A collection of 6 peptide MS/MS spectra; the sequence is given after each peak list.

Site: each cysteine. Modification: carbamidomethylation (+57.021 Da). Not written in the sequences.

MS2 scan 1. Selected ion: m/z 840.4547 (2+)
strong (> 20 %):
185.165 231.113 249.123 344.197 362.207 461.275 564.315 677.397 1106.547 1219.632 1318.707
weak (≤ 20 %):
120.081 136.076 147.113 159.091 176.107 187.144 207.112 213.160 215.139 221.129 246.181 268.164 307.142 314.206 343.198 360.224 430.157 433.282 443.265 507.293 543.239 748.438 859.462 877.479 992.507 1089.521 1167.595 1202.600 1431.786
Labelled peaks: immonium F = 120.081; y1 = 147.113; internal-IV-CO = 185.165; internal-TI-CO = 187.144; internal-IV = 213.160; internal-TI = 215.139; a2 = 221.129; b2-H2O = 231.113; y2 = 246.181; b2 = 249.123; internal-TIV = 314.206; y3-NH3 = 343.198; b3-H2O = 344.197; y3 = 360.224; b3 = 362.207; internal-NDEA = 430.157; a4 = 433.282; b4-H2O = 443.265; b4 = 461.275; y4 = 507.293; y5 = 564.315; y6 = 677.397; y7 = 748.438; y8-H2O = 859.462; y8 = 877.479; y9 = 992.507; y10-NH3 = 1089.521; y10 = 1106.547; y11-NH3 = 1202.600; y11 = 1219.632; y12 = 1318.707; y13 = 1431.786
Call: FTIVINDEALGFNVK
Probability correct: 0.99
Calculated mass: 1678.8930 Da | Backbone bonds with an ion: 13 of 14

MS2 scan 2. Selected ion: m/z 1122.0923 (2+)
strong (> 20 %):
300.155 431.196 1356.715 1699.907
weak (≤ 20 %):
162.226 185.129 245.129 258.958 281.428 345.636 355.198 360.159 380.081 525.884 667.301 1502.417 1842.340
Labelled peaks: b2 = 185.129; internal-PF = 245.129; b3 = 300.155; internal-LDM = 360.159; b4 = 431.196; y13 = 1356.715; y16 = 1699.907
Call: ALDMLPFVGLDIEGIDGNVVR
Probability correct: 0.90
Calculated mass: 2242.1668 Da | Backbone bonds with an ion: 5 of 20

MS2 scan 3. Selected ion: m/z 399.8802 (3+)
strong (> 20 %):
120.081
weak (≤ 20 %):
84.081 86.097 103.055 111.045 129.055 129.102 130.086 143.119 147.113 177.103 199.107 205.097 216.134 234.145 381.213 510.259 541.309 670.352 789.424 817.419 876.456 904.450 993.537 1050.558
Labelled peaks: immonium K-NH3 = 84.081; immonium L/I = 86.097; immonium F = 120.081; y1-H2O = 129.102; y1-NH3 = 130.086; y1 = 147.113; a2 = 177.103; b2 = 205.097; y2-H2O = 216.134; y2 = 234.145; y3 = 381.213; y4 = 510.259; a7 = 789.424; b7 = 817.419; y8 = 993.537; y9 = 1050.558
Call: FGIRVDEFSK
Probability correct: 0.99
Calculated mass: 1196.6190 Da | Backbone bonds with an ion: 6 of 9

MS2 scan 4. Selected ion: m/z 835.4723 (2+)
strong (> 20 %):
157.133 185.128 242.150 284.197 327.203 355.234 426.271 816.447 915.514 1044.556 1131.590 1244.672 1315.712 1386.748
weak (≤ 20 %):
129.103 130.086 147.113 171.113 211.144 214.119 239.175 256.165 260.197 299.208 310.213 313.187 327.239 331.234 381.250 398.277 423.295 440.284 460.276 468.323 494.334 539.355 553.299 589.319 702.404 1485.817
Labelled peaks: y1-H2O = 129.103; y1-NH3 = 130.086; y1 = 147.113; a2 = 157.133; internal-VA = 171.113; b2 = 185.128; internal-VN = 214.119; internal-VAA = 242.150; internal-AAL = 256.165; y2 = 260.197; b3 = 284.197; internal-VNI = 327.203; a4 = 327.239; y3 = 331.234; b4 = 355.234; a5 = 398.277; b5 = 426.271; y4 = 460.276; b6 = 539.355; y5 = 589.319; y6 = 702.404; y7 = 816.447; y8 = 915.514; y9 = 1044.556; y10 = 1131.590; y11 = 1244.672; y12 = 1315.712; y13 = 1386.748; y14 = 1485.817
Call: ALVAALSEVNIEEALK
Probability correct: 0.99
Calculated mass: 1668.9298 Da | Backbone bonds with an ion: 14 of 15

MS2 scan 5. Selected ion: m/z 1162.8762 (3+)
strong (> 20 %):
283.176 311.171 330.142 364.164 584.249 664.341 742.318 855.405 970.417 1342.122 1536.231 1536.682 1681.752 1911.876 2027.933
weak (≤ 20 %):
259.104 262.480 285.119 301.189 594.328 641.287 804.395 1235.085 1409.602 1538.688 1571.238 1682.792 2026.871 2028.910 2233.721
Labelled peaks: internal-SGN = 259.104; b4-H2O = 311.171; internal-SGNA = 330.142; y3 = 364.164; y5 = 584.249; b8-NH3 = 641.287; y7 = 742.318; y8 = 855.405; y9 = 970.417; y12 = 1409.602; y15 = 1681.752; y17 = 1911.876; y18 = 2026.871
Call: GASISGNAFDVLQSIDMVGSKFEYDIGTGYCGK
Probability correct: 0.90
Calculated mass: 3485.6119 Da | Backbone bonds with an ion: 9 of 32

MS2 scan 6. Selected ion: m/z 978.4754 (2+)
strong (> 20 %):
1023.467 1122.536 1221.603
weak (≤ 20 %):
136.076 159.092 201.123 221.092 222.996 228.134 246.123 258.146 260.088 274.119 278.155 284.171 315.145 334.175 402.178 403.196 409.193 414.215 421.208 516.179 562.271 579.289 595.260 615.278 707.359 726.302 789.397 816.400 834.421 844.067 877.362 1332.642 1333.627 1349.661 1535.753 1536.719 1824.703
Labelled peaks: immonium Y = 136.076; immonium W = 159.092; internal-LS = 201.123; b2 = 221.092; internal-QV = 228.134; internal-SW-CO = 246.123; internal-GLS = 258.146; internal-SW = 274.119; y2 = 278.155; internal-WQ = 315.145; b3 = 334.175; internal-SWQ = 402.178; b4-H2O = 403.196; y3 = 409.193; internal-WQV = 414.215; b4 = 421.208; y5 = 595.260; internal-PTVMGE = 615.278; y6 = 726.302; b7-H2O = 816.400; b7 = 834.421; y9 = 1023.467; y10 = 1122.536; y11 = 1221.603; y12-NH3 = 1332.642; y12 = 1349.661; y13 = 1535.753
Call: YGLSWQVVPTVMGEMMK
Probability correct: 0.99
Calculated mass: 1954.9355 Da | Backbone bonds with an ion: 11 of 16

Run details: Species of origin: Nitrososphaera viennensis EN76. Protease used: trypsin. The mass spectrometer used for acquisition was Q Exactive Plus. Fragments with a clear isotope pattern were recalculated as singly charged ions.